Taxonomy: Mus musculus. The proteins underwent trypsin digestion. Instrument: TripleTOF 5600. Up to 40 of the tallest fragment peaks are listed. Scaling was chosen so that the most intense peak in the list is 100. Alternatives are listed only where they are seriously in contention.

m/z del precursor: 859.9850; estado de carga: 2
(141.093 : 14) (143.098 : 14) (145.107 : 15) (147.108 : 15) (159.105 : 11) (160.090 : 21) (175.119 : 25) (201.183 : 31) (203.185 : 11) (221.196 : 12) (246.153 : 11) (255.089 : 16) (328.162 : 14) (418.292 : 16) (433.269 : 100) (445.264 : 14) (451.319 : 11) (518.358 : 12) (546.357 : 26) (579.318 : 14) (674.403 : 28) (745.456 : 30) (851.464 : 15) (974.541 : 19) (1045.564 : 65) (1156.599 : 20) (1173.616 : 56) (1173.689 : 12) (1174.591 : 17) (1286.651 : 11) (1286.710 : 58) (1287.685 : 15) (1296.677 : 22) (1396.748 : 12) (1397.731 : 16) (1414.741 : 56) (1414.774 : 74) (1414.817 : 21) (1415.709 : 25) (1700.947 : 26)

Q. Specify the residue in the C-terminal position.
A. R = arginine.

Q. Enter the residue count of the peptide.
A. Peptide length = 13 residues.

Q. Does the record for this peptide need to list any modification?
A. Yes. Modification entry: an iTRAQ 8-plex tag on the N-terminus.

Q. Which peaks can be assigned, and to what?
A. {"y_1": 175.119, "y_2": 246.153, "y_9": 974.541, "y_10": 1045.564, "y_11": 1173.616, "y_12": 1286.710, "b_1": 433.269, "b_2": 546.357, "b_3": 674.403, "b_4": 745.456, "y_11-NH3": 1156.599, "a_2": 518.358, "precursor-NH3++": 851.464}

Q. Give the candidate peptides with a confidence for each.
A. [iTRAQ8plex]-QLQALSSELAQAR
Reliability: 99%